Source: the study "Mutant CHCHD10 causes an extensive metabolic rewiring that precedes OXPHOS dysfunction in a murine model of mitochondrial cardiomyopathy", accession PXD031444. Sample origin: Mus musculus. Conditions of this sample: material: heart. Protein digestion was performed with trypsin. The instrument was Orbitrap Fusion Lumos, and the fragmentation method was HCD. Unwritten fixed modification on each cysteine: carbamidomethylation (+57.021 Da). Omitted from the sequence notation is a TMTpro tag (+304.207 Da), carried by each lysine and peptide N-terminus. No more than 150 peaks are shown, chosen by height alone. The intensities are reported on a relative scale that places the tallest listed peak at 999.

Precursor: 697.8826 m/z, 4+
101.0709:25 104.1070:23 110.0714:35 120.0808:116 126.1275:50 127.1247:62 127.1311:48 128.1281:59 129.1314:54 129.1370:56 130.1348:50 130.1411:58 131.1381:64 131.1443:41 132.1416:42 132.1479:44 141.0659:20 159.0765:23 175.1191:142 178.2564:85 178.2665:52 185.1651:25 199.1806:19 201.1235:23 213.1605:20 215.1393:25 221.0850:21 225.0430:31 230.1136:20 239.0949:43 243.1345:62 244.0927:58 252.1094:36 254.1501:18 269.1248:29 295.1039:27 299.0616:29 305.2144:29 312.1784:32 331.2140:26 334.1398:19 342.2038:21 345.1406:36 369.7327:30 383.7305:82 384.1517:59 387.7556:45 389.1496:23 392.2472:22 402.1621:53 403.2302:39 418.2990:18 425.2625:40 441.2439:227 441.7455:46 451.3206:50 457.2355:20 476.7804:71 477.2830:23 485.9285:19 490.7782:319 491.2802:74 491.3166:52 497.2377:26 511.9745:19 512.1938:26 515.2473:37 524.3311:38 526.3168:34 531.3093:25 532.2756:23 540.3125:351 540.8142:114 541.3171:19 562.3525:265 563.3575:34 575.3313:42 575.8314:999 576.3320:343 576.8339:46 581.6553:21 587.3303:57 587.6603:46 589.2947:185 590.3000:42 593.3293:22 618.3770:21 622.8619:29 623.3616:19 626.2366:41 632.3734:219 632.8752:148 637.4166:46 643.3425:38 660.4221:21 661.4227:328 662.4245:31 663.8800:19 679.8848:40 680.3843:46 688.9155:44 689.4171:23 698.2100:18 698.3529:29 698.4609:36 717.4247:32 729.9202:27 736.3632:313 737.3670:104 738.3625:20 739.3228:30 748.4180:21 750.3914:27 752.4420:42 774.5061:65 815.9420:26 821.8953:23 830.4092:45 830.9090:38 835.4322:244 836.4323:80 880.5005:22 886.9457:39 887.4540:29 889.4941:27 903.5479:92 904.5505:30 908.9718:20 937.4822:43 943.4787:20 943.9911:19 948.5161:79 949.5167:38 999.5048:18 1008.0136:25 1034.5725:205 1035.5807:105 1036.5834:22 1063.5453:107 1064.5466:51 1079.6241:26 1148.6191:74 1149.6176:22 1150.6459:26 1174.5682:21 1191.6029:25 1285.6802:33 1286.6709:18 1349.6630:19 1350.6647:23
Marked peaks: 101.0709 [Imm-Q]; 110.0714 [Imm-H]; 126.1275 [reporter]; 127.1247 [reporter]; 127.1311 [reporter]; 128.1281 [reporter]; 129.1314 [reporter]; 129.1370 [reporter]; 130.1348 [reporter]; 130.1411 [reporter]; 131.1381 [reporter]; 131.1443 [reporter]; 132.1416 [reporter]; 132.1479 [reporter]; 175.1191 [y1]; 269.1248 [internal-NPG]; 305.2144 [cleaved tag]; 312.1784 [y2]; 342.2038 [internal-VLE]; 389.1496 [internal-ICD]; 392.2472 [b1]; 425.2625 [y3]; 491.3166 [b2]; 512.1938 [internal-CDVH]; 524.3311 [y4]; 562.3525 [b3]; 563.3575 [b3 isotope]; 637.4166 [y5]; 643.3425 [y11++]; 661.4227 [b4]; 662.4245 [b4 isotope]; 750.3914 [y13++]; 752.4420 [y6]; 774.5061 [b5]; 821.8953 [y14-NH3++]; 830.4092 [y14++]; 830.9090 [y14++ isotope]; 880.5005 [y7]; 886.9457 [y15++]; 887.4540 [y15++ isotope]; 903.5479 [b6]; 904.5505 [b6 isotope]; 999.5048 [y17-NH3++]; 1008.0136 [y17++]; 1034.5725 [y9]; 1035.5807 [y9 isotope]; 1036.5834 [y9 2nd isotope]; 1148.6191 [y10]; 1149.6176 [y10 isotope]; 1285.6802 [y11]
Suggested sequence: SVAVLELICDVHNPGQDLVIHR
Match confidence: almost certain, 99%
Chemical formula: C116[13C]7H203N33[15N]2O36S; Monoisotopic mass: 2787.5026 Da; Precursor mass error: -0.5 ppm; Matched intensity: 30%; Bonds covered: 19 of 21; From protein: General transcription factor 3C polypeptide 4 (Gtf3c4, Q8BMQ2)